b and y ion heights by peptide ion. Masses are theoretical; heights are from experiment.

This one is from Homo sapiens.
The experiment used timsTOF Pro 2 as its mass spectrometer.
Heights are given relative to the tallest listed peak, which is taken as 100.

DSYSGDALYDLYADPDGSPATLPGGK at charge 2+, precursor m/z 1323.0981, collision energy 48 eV
    (358.208;73) y4+
    (696.247;100) b7+
    (740.430;69) y8+
    (809.331;62) b8+
    (884.484;24) y10+
    (972.395;53) b9+
    (1096.563;11) y12+
    (1200.505;11) b11+
    (1211.590;11) y13+

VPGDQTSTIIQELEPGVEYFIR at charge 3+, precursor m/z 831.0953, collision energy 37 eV
    (288.203;25) y2+
    (369.177;15) b4+
    (490.764;53) y8++
    (497.235;13) b5+
    (555.285;8) y9++
    (598.335;24) y4+
    (676.348;17) y11++
    (685.315;8) b7+
    (727.377;25) y5+
    (786.363;9) b8+
    (826.446;10) y6+
    (883.467;21) y7+
    (899.447;42) b9+
    (980.520;100) y8+
    (1012.531;26) b10+
    (1109.563;20) y9+
    (1140.589;14) b11+
    (1222.647;8) y10+
    (1269.632;3) b12+
    (1351.689;11) y11+
    (1479.748;3) y12+
    (1511.759;6) b14+

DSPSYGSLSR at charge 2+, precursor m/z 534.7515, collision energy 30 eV
    (262.151;32) y2+
    (462.267;14) y4+
    (519.289;84) y5+
    (607.236;25) b6+
    (682.352;93) y6+
    (769.384;100) y7+
    (866.437;39) y8+

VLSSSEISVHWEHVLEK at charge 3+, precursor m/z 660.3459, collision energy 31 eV
    (625.367;30) y5+
    (688.870;29) y11++
    (716.383;22) b7+
    (753.391;54) y12++
    (754.409;26) y6+
    (840.423;75) y14++
    (883.939;100) y15++
    (940.481;60) y16++
    (940.489;48) y7+
    (1077.548;42) y8+
    (1263.648;9) y10+

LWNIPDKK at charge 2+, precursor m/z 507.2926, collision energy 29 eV
    (275.208;13) y2+
    (300.171;10) b2+
    (390.235;3) y3+
    (414.214;13) b3+
    (487.287;100) y4+
    (527.298;10) b4+
    (600.372;13) y5+
    (714.414;64) y6+
    (739.377;7) b6+
    (867.472;5) b7+
    (900.494;13) y7+

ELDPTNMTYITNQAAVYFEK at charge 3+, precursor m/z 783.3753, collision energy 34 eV
    (276.155;36) y2+
    (358.161;47) b3+
    (414.219;34) y7++
    (423.224;24) y3+
    (478.248;41) y8++
    (535.269;42) y9++
    (556.261;25) b5+
    (585.793;27) y10++
    (586.287;19) y4+
    (642.335;29) y11++
    (670.304;25) b6+
    (685.356;12) y5+
    (723.867;49) y12++
    (756.393;100) y6+
    (774.391;31) y13++
    (801.345;17) b7+
    (827.430;68) y7+
    (902.392;18) b8+
    (955.488;36) y8+
    (995.983;37) y17++
    (1053.496;19) y18++
    (1065.456;22) b9+
    (1069.531;14) y9+
    (1170.579;25) y10+
    (1178.540;13) b10+
    (1279.588;12) b11+